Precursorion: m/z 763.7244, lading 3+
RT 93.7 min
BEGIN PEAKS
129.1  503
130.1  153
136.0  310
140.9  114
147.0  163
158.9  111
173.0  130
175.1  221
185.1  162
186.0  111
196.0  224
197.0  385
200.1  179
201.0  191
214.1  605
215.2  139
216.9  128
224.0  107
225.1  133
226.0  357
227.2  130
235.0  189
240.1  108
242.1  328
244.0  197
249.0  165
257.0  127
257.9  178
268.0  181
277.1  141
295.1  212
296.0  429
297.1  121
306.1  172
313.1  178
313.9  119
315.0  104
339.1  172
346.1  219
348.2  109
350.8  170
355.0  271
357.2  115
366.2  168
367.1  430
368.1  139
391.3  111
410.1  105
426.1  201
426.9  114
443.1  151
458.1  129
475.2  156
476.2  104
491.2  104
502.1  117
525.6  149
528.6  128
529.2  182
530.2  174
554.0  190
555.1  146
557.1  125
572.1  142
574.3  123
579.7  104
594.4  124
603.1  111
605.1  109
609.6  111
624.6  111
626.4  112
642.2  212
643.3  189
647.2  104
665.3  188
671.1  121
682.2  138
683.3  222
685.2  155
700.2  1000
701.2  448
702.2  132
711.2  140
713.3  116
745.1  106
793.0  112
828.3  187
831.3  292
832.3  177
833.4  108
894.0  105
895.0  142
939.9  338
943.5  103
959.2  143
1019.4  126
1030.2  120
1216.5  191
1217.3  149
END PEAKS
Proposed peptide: QLAAYIADKVDAAQMPQEAQK
Probability correct: 99%
Next best: nothing close
Mods: none
Formula: C99H161N27O33S
Intensity explained: 38%
Backbone bonds with an ion: 9 of 20
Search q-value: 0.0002
From protein: Dystrophin (DMD, P11532)
Protein's organism: Homo sapiens
Residues whose order the peaks leave open: Q1-L2, A4-V10, D11-Q14, A19-Q20
Peak assignments: 147.0 = y1, 346.1 = y3, 475.2 = y4, 603.1 = y5, 700.2 = y6, 831.3 = y7, 1216.5 = y11, 242.1 = b2, 313.1 = b3, 129.1 = y1-H2O, 257.0 = y2-H2O, 458.1 = y4-NH3, 224.0 = b2-H2O, 295.1 = b3-H2O, 296.0 = b3-NH3, 367.1 = b4-NH3, 529.2 = b5-H2O, 642.2 = b6-H2O, 828.3 = b8-H2O, 214.1 = a2, 713.3 = b7-H2O or y13-H2O++, 136.0 = Y immonium, 368.1 = b4-NH3 isotope, 701.2 = y6 isotope, 832.3 = y7 isotope

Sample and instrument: The origin of the sample is Homo sapiens. Recorded for this sample: run type: fraction series; material: subcutaneous adipose tissue; fraction: gel slice 1. The digestion used trypsin. For these measurements the instrument was Orbitrap Fusion Lumos. Expect fragment mass errors of up to 0.5 m/z.